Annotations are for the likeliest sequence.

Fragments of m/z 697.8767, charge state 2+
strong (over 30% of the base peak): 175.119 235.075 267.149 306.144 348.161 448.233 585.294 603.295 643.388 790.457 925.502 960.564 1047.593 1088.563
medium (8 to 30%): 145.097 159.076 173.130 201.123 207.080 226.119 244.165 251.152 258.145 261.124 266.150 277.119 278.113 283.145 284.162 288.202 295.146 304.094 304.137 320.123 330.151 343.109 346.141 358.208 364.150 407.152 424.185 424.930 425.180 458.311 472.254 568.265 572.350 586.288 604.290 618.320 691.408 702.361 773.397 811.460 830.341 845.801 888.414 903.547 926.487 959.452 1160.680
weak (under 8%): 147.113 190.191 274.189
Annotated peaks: 1047.593 is y10; 790.457 is y7; 960.564 is y9; 235.075 is b2; 175.119 is y1; 348.161 is b3; 643.388 is y6; 207.080 is a2; 903.547 is y8; 1160.680 is y11; 288.202 is y2; 284.162 is b3-CH4SO; 330.151 is b3-H2O; 572.350 is y5; 458.311 is y4; 258.145 is internal LSG
Proposed peptide: M[+15.9949]SLSGLFANAVLR (confident)
Error: +0.1 ppm; Share of listed intensity explained: 39%; Neutral mass: 1393.739 Da; Residues the ladder does not order: M1-S2, A10-V11

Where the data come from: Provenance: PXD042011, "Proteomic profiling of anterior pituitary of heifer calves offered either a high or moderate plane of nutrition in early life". Sample origin: Bos taurus. The study asks how an enhanced plane of nutrition in early life affects the anterior pituitary proteome of heifer calves. Calves were fed a high or moderate plane of nutrition from 3 to 21 weeks of age. Anterior pituitary tissue was then harvested for label-free proteomics. Frozen pituitary tissue was bead-homogenised and the protein extracted, then digested with the PreOmics iST kit. Label-free LC-MS/MS used an M-Class UPLC coupled to a Q Exactive HF-X in random order. Proteins were quantified with MaxQuant. Sample conditions: material: anterior pituitary; treatment: high plane of nutrition; time: 21 weeks of age. Cleavage enzyme: trypsin. MS2 fragmentation method: HCD.